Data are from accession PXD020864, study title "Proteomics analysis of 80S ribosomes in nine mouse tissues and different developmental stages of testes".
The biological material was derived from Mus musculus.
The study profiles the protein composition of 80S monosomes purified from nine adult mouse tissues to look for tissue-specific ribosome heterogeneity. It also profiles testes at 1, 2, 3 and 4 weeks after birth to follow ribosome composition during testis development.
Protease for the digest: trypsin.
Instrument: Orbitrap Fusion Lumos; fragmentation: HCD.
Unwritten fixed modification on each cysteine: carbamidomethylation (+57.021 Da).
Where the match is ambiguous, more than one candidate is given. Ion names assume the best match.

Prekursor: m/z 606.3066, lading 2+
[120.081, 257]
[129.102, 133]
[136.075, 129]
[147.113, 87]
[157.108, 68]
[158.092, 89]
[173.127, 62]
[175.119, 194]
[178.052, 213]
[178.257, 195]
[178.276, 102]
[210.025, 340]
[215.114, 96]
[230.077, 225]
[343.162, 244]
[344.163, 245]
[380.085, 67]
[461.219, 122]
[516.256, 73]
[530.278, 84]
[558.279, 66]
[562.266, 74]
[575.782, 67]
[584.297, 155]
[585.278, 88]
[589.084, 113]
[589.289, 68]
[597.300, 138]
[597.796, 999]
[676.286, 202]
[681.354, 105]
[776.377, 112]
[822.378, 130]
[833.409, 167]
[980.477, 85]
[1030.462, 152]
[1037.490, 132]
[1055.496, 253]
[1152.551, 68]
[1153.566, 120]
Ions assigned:
- p-NH3++, 597.796
- immonium F, 120.081
- y10, 1055.496
- y1, 175.119
- b8, 833.409
- p-H2O++, 597.300
- b10, 1037.490
- b7, 776.377
- y2-NH3, 215.114
- y1-NH3, 158.092
- b9, 980.477
- a5, 530.278
- y1-H2O, 157.108
- b5, 558.279
Putative peptide: RGGTWFAGFGR
Conf.: firm
Next best: none in contention
PTMs: none
Monoisotopic mass: 1210.5996 Da
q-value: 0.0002
Taxon: Mus musculus